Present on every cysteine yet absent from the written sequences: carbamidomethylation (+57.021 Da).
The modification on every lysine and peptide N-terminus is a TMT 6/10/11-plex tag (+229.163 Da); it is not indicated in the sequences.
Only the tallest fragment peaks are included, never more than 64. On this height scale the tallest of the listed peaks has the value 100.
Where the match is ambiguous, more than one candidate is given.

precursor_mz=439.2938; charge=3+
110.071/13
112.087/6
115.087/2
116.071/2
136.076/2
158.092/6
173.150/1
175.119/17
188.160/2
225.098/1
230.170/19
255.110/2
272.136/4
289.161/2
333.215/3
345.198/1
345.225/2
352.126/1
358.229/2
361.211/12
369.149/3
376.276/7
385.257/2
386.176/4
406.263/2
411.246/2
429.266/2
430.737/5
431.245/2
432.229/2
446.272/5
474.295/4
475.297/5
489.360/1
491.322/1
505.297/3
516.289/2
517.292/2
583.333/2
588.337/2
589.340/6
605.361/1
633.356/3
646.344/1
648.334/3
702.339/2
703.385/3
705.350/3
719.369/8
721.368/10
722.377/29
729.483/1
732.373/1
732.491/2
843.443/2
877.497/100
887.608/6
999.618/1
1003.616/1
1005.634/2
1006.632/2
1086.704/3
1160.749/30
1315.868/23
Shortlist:
1. GAAPGKK, 0.90
Molecular formula: C51[13C]12H109N12[15N]3O14
Precursor mass error: +0.3 ppm
Explained intensity: 15%
Bond coverage: 3 of 6
Organism: Homo sapiens
Neutral mass: 1314.860 Da
Fragment annotation: whole tag (230.170), b2 (358.229), y1 (376.276), b3 (429.266), y4 (887.608), parent (1315.868)

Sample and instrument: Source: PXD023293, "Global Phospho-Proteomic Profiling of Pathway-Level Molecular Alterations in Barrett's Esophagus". The sample derives from Homo sapiens. The sample: material: esophageal biopsy; multiplexed: Barrett's esophagus, paired adjacent normal and non-Barrett's control biopsies. Protease for the digest: trypsin. MS/MS acquired on Q Exactive HF-X. The software merged each recognised isotope cluster into one peak at charge 1.